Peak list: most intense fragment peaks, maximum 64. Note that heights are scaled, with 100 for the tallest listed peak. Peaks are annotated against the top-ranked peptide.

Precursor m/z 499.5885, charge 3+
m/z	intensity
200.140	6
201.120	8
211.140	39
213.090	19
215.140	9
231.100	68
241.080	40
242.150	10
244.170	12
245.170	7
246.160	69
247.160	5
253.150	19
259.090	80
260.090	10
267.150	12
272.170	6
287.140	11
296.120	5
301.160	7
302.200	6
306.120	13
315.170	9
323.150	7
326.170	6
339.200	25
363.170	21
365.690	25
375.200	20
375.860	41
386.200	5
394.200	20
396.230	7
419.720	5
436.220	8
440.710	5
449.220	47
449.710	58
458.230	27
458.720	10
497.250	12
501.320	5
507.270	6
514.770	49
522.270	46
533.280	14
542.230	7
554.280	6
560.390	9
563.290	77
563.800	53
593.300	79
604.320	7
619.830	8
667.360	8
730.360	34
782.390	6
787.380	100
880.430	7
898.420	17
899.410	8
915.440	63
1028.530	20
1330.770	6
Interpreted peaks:
y_2 246.160
y_3 375.200
y_4 522.270
y_5 593.300
y_6 730.360
y_6++ 365.690
y_7 787.380
y_7++ 394.200
y_8 915.440
y_8++ 458.230
y_9 1028.530
y_9++ 514.770
y_10++ 563.290
y_11++ 619.830
b_2 259.090
y_8-NH3 898.420
y_8-H2O++ 449.220
y_8-NH3++ 449.710
y_10-H2O++ 554.280
b_2-H2O 241.080
a_2 231.100
LQ internal 242.150
QGH internal 323.150
PLQGHA internal 604.320
Best match: EEIPLQGHAFEAR, probability 0.99
Mods: none
Formula: C66H101N19O21
Calculated monoisotopic mass: 1495.7419 Da
Precursor error: +1.2 ppm
Bonds covered: 10 of 12
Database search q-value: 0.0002
Source protein: Methylcrotonoyl-CoA carboxylase subunit alpha, mitochondrial (Mccc1, Q5I0C3)
Neutral mass: 1495.744 Da
Termini: one end was not made by the enzyme
Residues the ladder does not order: A12-R13

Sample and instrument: The sample was obtained from Rattus norvegicus. Peptides were produced with trypsin as the protease. Acquisition instrument: Q Exactive HF-X.